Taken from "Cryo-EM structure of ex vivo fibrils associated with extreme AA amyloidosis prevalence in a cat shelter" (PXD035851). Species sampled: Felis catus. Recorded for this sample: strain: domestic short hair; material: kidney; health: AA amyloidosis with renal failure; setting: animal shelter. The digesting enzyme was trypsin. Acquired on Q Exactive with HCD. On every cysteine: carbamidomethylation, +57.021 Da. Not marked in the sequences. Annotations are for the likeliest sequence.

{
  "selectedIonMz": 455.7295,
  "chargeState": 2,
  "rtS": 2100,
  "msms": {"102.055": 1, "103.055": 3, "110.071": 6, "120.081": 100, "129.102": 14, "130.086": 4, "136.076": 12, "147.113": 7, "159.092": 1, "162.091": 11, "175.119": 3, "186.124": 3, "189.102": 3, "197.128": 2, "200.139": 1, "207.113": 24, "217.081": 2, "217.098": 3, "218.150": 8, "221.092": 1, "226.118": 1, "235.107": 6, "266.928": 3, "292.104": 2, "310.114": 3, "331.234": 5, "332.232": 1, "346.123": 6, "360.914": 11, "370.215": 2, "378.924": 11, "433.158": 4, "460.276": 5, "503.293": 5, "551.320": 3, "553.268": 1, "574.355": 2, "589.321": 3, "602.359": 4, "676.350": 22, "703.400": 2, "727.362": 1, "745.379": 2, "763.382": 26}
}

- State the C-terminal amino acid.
  The residue is lysine (K).

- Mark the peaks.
  y1 +K at 147.113, y2 +A at 218.150, y3 +L at 331.234, y4 +E at 460.276, y5 +E at 589.321, y6 +S at 676.350, y7 +S at 763.382, b2 +FS at 235.107, y1-18 at 129.102, y1-17 at 130.086, y2-18 at 200.139, y7-18 at 745.379, b2-18 at 217.098, a2 at 207.113, int SE at 217.081, int SEE at 346.123, int SSEE at 433.158, E immonium at 102.055, F immonium at 120.081

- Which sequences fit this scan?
  FSSEELAK
Estimated confidence: almost certain, 99%
Another precursor seems to contribute: KEPPVLELEGKK, charge 3, m/z 456.27; its peaks: y3 at 332.232, b5 at 551.320, y5 at 574.355, y6 at 703.400